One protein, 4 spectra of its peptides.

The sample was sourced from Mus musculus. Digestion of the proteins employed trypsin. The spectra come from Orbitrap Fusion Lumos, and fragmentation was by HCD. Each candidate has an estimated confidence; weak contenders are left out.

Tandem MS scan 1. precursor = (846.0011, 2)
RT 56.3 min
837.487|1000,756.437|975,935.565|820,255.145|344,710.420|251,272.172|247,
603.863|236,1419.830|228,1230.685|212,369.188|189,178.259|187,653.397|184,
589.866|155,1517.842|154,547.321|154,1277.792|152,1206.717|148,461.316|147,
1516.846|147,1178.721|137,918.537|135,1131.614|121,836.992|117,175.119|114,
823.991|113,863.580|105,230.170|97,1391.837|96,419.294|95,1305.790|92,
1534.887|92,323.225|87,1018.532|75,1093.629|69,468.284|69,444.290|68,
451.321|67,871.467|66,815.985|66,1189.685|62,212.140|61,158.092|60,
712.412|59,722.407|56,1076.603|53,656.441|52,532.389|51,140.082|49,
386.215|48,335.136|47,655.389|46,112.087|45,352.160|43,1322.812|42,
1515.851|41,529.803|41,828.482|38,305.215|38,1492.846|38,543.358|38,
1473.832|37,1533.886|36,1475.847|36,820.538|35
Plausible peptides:
- (+304.21)-RVLFDTGLVNPR (prob. 0.99)
Annotated peaks:
837.487|1000 = p-NH3 2+,756.437|975 = y7,935.565|820 = b5,255.145|344 = y2-NH3,710.420|251 = b10 2+,272.172|247 = y2,
603.863|236 = b8 2+,1419.830|228 = b10,1230.685|212 = y11,369.188|189 = y3-NH3,178.259|187 = unknown,653.397|184 = b9 2+,
589.866|155 = unknown,1517.842|154 = unknown,547.321|154 = b7 2+,1277.792|152 = a9,1206.717|148 = b8,461.316|147 = b1,
1516.846|147 = unknown,1178.721|137 = a8,918.537|135 = b5-NH3,1131.614|121 = y10,836.992|117 = p-H2O 2+,175.119|114 = y1,
823.991|113 = unknown,863.580|105 = unknown,230.170|97 = unknown,1391.837|96 = a10,419.294|95 = unknown,1305.790|92 = b9,
1534.887|92 = unknown,323.225|87 = unknown,1018.532|75 = y9,1093.629|69 = b7,468.284|69 = unknown,444.290|68 = unknown,
451.321|67 = unknown,871.467|66 = y8,815.985|66 = unknown,1189.685|62 = b8-NH3,212.140|61 = unknown,158.092|60 = y1-NH3,
712.412|59 = unknown,722.407|56 = unknown,1076.603|53 = b7-NH3,656.441|52 = b3-NH3,532.389|51 = a2,140.082|49 = unknown,
386.215|48 = y3,335.136|47 = unknown,655.389|46 = y6,112.087|45 = immonium R-NH3,352.160|43 = unknown,1322.812|42 = unknown,
1515.851|41 = unknown,529.803|41 = unknown,828.482|38 = unknown,305.215|38 = tag ion,1492.846|38 = unknown,543.358|38 = b2-NH3,
1473.832|37 = unknown,1533.886|36 = unknown,1475.847|36 = unknown,820.538|35 = b4

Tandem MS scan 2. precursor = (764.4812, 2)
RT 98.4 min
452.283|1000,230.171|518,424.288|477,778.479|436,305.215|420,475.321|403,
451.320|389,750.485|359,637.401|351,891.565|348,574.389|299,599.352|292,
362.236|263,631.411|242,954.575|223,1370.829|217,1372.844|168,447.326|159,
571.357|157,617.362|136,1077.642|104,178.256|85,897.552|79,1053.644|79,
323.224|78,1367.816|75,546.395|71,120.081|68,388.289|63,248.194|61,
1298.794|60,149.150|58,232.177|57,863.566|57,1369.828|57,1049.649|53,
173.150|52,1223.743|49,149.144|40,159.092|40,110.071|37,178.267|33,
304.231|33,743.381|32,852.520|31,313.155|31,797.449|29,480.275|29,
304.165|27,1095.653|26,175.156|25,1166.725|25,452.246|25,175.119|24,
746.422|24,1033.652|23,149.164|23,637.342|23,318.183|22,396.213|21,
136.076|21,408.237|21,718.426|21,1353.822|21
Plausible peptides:
- (+304.21)-GLVGFLWK(+304.21) (prob. 0.99)
Annotated peaks:
452.283|1000 = unknown,230.171|518 = unknown,424.288|477 = unknown,778.479|436 = b5,305.215|420 = tag ion,475.321|403 = b2,
451.320|389 = y1,750.485|359 = y3,637.401|351 = y2,891.565|348 = b6,574.389|299 = b3,599.352|292 = unknown,
362.236|263 = b1,631.411|242 = b4,954.575|223 = y5,1370.829|217 = unknown,1372.844|168 = unknown,447.326|159 = a2,
571.357|157 = unknown,617.362|136 = unknown,1077.642|104 = b7,178.256|85 = unknown,897.552|79 = y4,1053.644|79 = y6,
323.224|78 = unknown,1367.816|75 = unknown,546.395|71 = a3,120.081|68 = immonium F,388.289|63 = unknown,248.194|61 = unknown,
1298.794|60 = unknown,149.150|58 = unknown,232.177|57 = unknown,863.566|57 = a6,1369.828|57 = unknown,1049.649|53 = a7,
173.150|52 = unknown,1223.743|49 = unknown,149.144|40 = unknown,159.092|40 = immonium W,110.071|37 = unknown,178.267|33 = unknown,
304.231|33 = unknown,743.381|32 = unknown,852.520|31 = unknown,313.155|31 = unknown,797.449|29 = unknown,480.275|29 = unknown,
304.165|27 = int VGF,1095.653|26 = unknown,175.156|25 = unknown,1166.725|25 = y7,452.246|25 = unknown,175.119|24 = unknown,
746.422|24 = unknown,1033.652|23 = unknown,149.164|23 = unknown,637.342|23 = unknown,318.183|22 = int GFL,396.213|21 = unknown,
136.076|21 = unknown,408.237|21 = unknown,718.426|21 = unknown,1353.822|21 = unknown

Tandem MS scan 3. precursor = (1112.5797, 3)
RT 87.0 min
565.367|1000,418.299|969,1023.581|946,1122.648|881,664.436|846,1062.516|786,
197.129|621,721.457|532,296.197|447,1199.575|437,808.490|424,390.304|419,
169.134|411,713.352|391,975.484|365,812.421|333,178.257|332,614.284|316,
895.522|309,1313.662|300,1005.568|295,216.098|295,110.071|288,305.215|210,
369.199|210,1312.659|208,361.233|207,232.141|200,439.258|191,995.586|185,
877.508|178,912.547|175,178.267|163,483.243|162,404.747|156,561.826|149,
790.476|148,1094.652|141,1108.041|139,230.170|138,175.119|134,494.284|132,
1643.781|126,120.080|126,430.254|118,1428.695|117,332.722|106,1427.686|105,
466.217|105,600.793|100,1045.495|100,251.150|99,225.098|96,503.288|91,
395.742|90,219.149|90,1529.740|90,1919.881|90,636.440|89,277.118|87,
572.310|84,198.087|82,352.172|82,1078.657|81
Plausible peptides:
- (+304.21)-IFVGSSQVPVVFENTDLHSYVVMNHGR (prob. 0.99)
Annotated peaks:
565.367|1000 = b2,418.299|969 = b1,1023.581|946 = b7,1122.648|881 = b8,664.436|846 = b3,1062.516|786 = y9,
197.129|621 = int VP,721.457|532 = b4,296.197|447 = int VPV,1199.575|437 = y10,808.490|424 = b5,390.304|419 = a1,
169.134|411 = int VP-CO,713.352|391 = y6,975.484|365 = y8,812.421|333 = y7,178.257|332 = unknown,614.284|316 = y5,
895.522|309 = b6,1313.662|300 = y11 isotope,1005.568|295 = b7-H2O,216.098|295 = int SQ,110.071|288 = immonium H,305.215|210 = tag ion,
369.199|210 = y3,1312.659|208 = y11,361.233|207 = unknown,232.141|200 = y2,439.258|191 = unknown,995.586|185 = a7,
877.508|178 = b6-H2O,912.547|175 = unknown,178.267|163 = unknown,483.243|162 = y4,404.747|156 = unknown,561.826|149 = unknown,
790.476|148 = b5-H2O,1094.652|141 = a8,1108.041|139 = unknown,230.170|138 = unknown,175.119|134 = y1,494.284|132 = unknown,
1643.781|126 = unknown,120.080|126 = immonium F,430.254|118 = unknown,1428.695|117 = y12 isotope,332.722|106 = unknown,1427.686|105 = y12,
466.217|105 = y4-NH3,600.793|100 = unknown,1045.495|100 = y9-NH3,251.150|99 = int LH,225.098|96 = int HS,503.288|91 = unknown,
395.742|90 = unknown,219.149|90 = unknown,1529.740|90 = unknown,1919.881|90 = unknown,636.440|89 = a3,277.118|87 = int FE,
572.310|84 = int PVVFE,198.087|82 = int SQ-H2O,352.172|82 = y3-NH3,1078.657|81 = unknown

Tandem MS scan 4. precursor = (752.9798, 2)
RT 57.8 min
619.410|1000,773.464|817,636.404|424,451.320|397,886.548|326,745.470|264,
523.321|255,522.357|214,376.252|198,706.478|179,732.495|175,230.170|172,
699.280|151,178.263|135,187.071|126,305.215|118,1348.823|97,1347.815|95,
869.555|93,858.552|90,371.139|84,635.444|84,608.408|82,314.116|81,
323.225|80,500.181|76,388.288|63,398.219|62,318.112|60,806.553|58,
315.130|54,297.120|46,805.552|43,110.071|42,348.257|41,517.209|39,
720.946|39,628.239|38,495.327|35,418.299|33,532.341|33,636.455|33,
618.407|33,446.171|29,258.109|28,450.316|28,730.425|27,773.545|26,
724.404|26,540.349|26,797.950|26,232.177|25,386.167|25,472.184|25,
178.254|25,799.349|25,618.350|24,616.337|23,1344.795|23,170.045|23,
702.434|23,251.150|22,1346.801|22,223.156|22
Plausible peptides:
- (+304.21)-AFLHIPAK(+304.21) (prob. 0.99)
Annotated peaks:
619.410|1000 = y3,773.464|817 = b4,636.404|424 = b3,451.320|397 = y1,886.548|326 = b5,745.470|264 = a4,
523.321|255 = b2,522.357|214 = y2,376.252|198 = b1,706.478|179 = unknown,732.495|175 = y4,230.170|172 = unknown,
699.280|151 = unknown,178.263|135 = unknown,187.071|126 = unknown,305.215|118 = tag ion,1348.823|97 = unknown,1347.815|95 = unknown,
869.555|93 = y5,858.552|90 = a5,371.139|84 = unknown,635.444|84 = unknown,608.408|82 = a3,314.116|81 = unknown,
323.225|80 = unknown,500.181|76 = unknown,388.288|63 = unknown,398.219|62 = int FLH,318.112|60 = unknown,806.553|58 = unknown,
315.130|54 = unknown,297.120|46 = unknown,805.552|43 = unknown,110.071|42 = immonium H,348.257|41 = a1,517.209|39 = unknown,
720.946|39 = unknown,628.239|38 = unknown,495.327|35 = a2,418.299|33 = unknown,532.341|33 = unknown,636.455|33 = unknown,
618.407|33 = unknown,446.171|29 = unknown,258.109|28 = unknown,450.316|28 = unknown,730.425|27 = unknown,773.545|26 = unknown,
724.404|26 = unknown,540.349|26 = unknown,797.950|26 = unknown,232.177|25 = unknown,386.167|25 = unknown,472.184|25 = unknown,
178.254|25 = unknown,799.349|25 = unknown,618.350|24 = unknown,616.337|23 = unknown,1344.795|23 = unknown,170.045|23 = unknown,
702.434|23 = unknown,251.150|22 = int LH,1346.801|22 = unknown,223.156|22 = int LH-CO

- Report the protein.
  Nidogen-1 (Nid1, P10493).

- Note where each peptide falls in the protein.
  GLVGFLWK (224-231), IFVGSSQVPVVFENTDLHSYVVMNHGR (440-466), AFLHIPAK (969-976), RVLFDTGLVNPR (1054-1065).

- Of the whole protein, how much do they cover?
  55 of 1245 residues (4%).